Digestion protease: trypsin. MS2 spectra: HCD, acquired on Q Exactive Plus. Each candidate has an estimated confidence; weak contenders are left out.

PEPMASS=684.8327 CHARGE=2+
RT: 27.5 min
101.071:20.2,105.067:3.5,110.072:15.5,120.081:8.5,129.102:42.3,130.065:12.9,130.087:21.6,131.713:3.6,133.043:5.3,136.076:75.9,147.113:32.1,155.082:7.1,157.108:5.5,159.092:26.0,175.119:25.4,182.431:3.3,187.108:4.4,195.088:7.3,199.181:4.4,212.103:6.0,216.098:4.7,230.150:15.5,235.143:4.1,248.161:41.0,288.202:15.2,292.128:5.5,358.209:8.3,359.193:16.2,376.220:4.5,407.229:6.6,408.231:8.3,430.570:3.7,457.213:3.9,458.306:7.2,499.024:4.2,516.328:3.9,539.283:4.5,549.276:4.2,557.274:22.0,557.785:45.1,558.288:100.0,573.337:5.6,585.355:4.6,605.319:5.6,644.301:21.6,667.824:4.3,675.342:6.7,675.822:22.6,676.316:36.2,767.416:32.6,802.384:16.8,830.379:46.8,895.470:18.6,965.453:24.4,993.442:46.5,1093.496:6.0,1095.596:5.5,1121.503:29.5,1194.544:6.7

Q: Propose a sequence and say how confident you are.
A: RAEAESWYQTK, 99%

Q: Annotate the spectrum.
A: 101.071 imm. Q, 129.102 y1-H2O, 130.087 y1-NH3, 136.076 imm. Y, 147.113 y1, 159.092 imm. W, 230.150 y2-H2O, 248.161 y2, 292.128 internal YQ, 358.209 y3-H2O, 359.193 y3-NH3, 376.220 y3, 539.283 y4, 557.274 b5, 644.301 b6, 675.822 parent-H2O++, 676.316 parent-NH3++, 802.384 a7, 830.379 b7, 965.453 a8, 993.442 b8, 1121.503 b9, 1194.544 y10-H2O

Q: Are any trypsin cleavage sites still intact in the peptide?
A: n = 1; after R1.

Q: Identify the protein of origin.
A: Keratin, type II cytoskeletal 75 (KRT75, O95678), residues 335 to 345 (other genes whose proteins hold it: 3).